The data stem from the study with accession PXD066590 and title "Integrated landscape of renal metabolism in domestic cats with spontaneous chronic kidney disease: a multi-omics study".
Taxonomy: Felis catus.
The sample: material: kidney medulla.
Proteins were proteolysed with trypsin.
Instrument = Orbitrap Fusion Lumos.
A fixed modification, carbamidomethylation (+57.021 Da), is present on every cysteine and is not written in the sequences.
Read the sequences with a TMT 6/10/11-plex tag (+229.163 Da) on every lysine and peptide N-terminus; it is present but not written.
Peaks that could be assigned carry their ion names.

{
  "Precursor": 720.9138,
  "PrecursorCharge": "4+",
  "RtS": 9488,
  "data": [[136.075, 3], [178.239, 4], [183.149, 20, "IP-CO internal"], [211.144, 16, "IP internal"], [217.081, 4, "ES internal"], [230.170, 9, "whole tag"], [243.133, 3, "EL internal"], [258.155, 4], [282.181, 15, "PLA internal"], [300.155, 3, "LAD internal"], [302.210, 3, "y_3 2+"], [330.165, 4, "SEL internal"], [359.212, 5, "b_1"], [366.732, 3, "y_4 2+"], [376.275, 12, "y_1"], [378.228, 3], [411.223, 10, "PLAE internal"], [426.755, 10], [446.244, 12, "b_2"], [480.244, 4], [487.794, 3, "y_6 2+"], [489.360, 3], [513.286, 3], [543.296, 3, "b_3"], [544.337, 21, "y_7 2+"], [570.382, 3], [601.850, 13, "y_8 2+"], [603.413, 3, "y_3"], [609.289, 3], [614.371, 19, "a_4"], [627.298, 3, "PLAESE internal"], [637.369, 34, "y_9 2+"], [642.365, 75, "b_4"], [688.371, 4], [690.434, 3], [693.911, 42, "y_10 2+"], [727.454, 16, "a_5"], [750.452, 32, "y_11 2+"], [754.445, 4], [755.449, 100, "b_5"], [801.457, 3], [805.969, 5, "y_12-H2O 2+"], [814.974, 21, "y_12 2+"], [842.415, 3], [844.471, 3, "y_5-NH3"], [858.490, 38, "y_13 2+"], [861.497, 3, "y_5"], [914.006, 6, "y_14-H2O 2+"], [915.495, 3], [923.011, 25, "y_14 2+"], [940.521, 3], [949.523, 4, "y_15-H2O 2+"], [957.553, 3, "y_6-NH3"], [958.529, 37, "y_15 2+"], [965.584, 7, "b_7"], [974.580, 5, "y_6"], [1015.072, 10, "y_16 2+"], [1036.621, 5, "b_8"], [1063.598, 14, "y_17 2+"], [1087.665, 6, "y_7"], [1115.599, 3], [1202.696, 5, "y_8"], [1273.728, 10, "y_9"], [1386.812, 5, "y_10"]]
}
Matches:
#1 ESPVIPLAESELLADILEEARK, almost certain, 99%
Mass error: -0.0 ppm; Explained intensity: 92%; Backbone bonds with an ion: 20 of 21; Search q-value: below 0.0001; From protein: Trans-1,2-dihydrobenzene-1,2-diol dehydrogenase (BAX, A0ABI7Y8B6); Position in protein: 303-324; Taxon: Felis catus; Precursor neutral mass: 2879.626 Da; Order not shown by the fragments: A20-R21